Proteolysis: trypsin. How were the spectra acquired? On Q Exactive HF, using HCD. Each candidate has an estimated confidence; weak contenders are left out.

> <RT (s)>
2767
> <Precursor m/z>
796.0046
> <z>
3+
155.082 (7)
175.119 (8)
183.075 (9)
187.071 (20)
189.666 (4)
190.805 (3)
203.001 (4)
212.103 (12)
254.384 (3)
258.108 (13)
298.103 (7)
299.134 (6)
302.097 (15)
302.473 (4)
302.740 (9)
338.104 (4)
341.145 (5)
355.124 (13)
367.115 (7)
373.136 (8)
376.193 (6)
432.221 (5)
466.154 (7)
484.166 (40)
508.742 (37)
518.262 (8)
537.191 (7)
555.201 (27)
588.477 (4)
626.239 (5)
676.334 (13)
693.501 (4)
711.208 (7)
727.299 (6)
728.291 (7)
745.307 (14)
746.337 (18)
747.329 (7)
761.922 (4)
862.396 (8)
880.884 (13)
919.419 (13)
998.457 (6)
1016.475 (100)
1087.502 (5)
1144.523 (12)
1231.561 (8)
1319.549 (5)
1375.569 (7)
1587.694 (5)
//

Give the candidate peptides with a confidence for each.
(pyro)-QADGEAAPNSSGSSGAPGGEGTAAGSGR (0.99)

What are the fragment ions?
y1	175.12
y4	376.19
y6	518.26
y8	676.33
y10	862.40
y11	919.42
y12	1016.48
y12 2+	508.74
y13	1087.50
y14	1144.52
y15	1231.56
y21 2+	880.88
b2	183.08
b3	298.10
b4	355.12
b5	484.17
b6	555.20
b7	626.24
y12-H2O	998.46
b4-NH3	338.10
b5-H2O	466.15
b6-H2O	537.19
a2	155.08
int AD	187.07
int PN	212.10
int GEA	258.11
int PNS	299.13
int DGE	302.10
int PGGE	341.15
int ADGE	373.14

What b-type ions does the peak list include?
b2, b3, b4, b5, b6 and b7.

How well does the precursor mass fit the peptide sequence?
The calculated value is m/z 796.0094, and the resulting error is -6.1 ppm.

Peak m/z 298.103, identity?
It is b3 at m/z 298.103: the first 3 residues (QAD), charge 1+.